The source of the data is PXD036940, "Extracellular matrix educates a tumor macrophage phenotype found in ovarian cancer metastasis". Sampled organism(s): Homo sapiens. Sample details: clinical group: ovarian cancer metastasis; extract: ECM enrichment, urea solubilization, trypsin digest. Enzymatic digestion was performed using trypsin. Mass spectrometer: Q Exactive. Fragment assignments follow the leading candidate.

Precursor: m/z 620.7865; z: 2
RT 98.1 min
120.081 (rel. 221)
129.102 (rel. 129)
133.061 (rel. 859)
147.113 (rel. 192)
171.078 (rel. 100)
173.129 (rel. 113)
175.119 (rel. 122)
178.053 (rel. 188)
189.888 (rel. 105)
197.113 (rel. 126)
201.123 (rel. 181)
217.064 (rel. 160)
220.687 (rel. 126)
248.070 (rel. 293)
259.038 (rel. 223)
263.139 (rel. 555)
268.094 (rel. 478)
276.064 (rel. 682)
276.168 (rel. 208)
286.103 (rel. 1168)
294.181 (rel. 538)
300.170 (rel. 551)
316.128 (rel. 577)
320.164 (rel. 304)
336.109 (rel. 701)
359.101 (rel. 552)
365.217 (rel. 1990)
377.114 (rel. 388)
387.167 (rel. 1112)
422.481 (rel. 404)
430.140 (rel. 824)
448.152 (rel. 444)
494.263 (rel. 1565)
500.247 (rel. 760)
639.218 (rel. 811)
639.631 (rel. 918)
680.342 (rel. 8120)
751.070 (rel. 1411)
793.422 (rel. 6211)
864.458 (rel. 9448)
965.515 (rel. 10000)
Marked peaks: y1 +K at 147.113, y2 +F at 294.181, y3 +A at 365.217, y4 +E at 494.263, y5 +W at 680.342, y6 +I at 793.422, y7 +A at 864.458, y8 +T at 965.515, b2 +N[+0.9840]C[+57.0215] at 276.064, b3 +T at 377.114, b4 +A at 448.152, y1-H2O at 129.102, b2-NH3 at 259.038, b3-H2O at 359.101, b4-H2O at 430.140, a2 at 248.070, int. IW at 300.170, int. WE at 316.128, int. WEA at 387.167, int. AIWE at 500.247, imm. F at 120.081
Interpretation: N[+0.9840]C[+57.0215]TAIWEAFK (secure, 99%)
PTMs: deamidation on N1 and carbamidomethylation on C2
Elemental formula: C56H81N13O17S
Mass error: -0.8 ppm
Matched intensity: 83%
Backbone bonds with an ion: 8 of 9
Protein match: ADP-ribosyl cyclase/cyclic ADP-ribose hydrolase 2 (BST1, Q10588)
Protein's organism: Homo sapiens
Stretches of unproven order: N1-C2